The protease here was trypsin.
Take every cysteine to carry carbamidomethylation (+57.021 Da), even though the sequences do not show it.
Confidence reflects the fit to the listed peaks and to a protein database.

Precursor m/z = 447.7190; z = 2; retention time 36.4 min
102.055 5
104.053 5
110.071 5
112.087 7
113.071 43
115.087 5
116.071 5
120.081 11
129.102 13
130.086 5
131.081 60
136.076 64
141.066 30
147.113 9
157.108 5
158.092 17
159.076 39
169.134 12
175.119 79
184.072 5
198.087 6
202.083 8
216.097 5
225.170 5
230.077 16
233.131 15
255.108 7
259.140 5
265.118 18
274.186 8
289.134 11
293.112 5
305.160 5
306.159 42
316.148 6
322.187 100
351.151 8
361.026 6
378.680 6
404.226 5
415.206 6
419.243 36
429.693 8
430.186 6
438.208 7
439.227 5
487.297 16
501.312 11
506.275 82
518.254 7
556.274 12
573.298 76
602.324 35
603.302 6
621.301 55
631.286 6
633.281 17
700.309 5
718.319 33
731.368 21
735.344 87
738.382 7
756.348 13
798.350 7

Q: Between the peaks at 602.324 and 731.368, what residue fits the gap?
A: The peaks are 129.044 apart, matching glutamate (E) with residue mass 129.043.

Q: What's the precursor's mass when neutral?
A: That works out to 893.423 Da: (m/z − 1.00728) × 2.

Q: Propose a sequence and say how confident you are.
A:
- YEDLQAR (prob. 98%)

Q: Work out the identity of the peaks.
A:
m/z 175.119: y1
m/z 136.076: immonium Y
m/z 602.324: y5
m/z 731.368: y6
m/z 265.118: a2
m/z 158.092: y1-NH3
m/z 487.297: y4
m/z 112.087: immonium R-NH3
m/z 293.112: b2
m/z 157.108: y1-H2O
m/z 102.055: immonium E

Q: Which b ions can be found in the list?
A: b2.

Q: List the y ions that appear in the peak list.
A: y1, y4, y5 and y6.

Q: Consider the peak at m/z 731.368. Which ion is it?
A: The signal at m/z 731.368 is annotated y6: the last 6 residues (EDLQAR), charge 1+.